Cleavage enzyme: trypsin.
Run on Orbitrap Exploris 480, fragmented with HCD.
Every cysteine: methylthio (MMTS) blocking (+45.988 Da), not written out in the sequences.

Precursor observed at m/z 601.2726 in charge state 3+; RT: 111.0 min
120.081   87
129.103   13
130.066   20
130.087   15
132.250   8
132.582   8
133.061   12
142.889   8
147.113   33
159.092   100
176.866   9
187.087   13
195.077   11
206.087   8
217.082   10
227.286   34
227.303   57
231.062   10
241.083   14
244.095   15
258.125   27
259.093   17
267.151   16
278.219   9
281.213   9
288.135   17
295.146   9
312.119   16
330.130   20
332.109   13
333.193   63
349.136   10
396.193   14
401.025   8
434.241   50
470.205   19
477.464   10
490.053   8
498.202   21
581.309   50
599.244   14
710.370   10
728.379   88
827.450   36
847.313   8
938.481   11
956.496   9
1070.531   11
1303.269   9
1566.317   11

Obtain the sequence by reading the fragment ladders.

The neutral mass calculated from the precursor m/z 601.2726 and charge 3+ is 1800.796 Da.

y series from the C-terminal end, starting value H2O + H+ (19.018):
y1 147.113: +128.095 = K
y2 333.193: +186.080 = W
y3 434.241: +101.048 = T
y4 581.309: +147.068 = F
y5 728.379: +147.070 = F
y6 827.450: +99.071 = V
y8 1070.531: +243.081 = a gap that fits D + Q, or E + N, or G + W (order open)
Taking the last y ion from MH+ leaves 731.27 = an unresolved gap

From the N-terminus, the b series, with one proton (1.007) as its origin:
b2 259.093: +258.086 = a mass that would fit E + E
b3 330.130: +71.037 = A
b ion 847.313: +517.183 = an unresolved gap

b 330.130 plus y 1070.531 differs from the neutral mass plus two protons by 402.15 = an unresolved gap
b 847.313 plus y 1070.531 differs from the neutral mass plus two protons by 115.03 = D
b 847.313 plus y 827.450 differs from the neutral mass plus two protons by 128.05 = Q

From these steps alone: <258.086>A<402.15>DQVFFTWK.

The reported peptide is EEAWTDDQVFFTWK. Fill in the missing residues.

258.086: EE, 258.085 by calculation
402.15: WTD, 402.154 by calculation
Calculated mass 1800.800 Da; observed 1800.796 Da.

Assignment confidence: 99%
What each peak is: 159.09 = immonium W, 728.38 = y5, 120.08 = immonium F, 333.19 = y2, 581.31 = y4, 434.24 = y3, 827.45 = y6, 147.11 = y1, 258.13 = int. AW, 498.20 = b4-H2O, 330.13 = b3, 288.14 = int. WT, 259.09 = b2, 312.12 = b3-H2O, 267.15 = int. FF-CO, 130.09 = y1-NH3, 244.10 = int. DQ, 241.08 = b2-H2O, 396.19 = int. FFT, 599.24 = b5-H2O, 332.11 = int. TDD, 129.10 = y1-H2O, 1070.53 = y8, 938.48 = y7-NH3, 231.06 = int. DD, 217.08 = int. TD, 710.37 = y5-H2O, 295.15 = int. FF, 847.31 = b7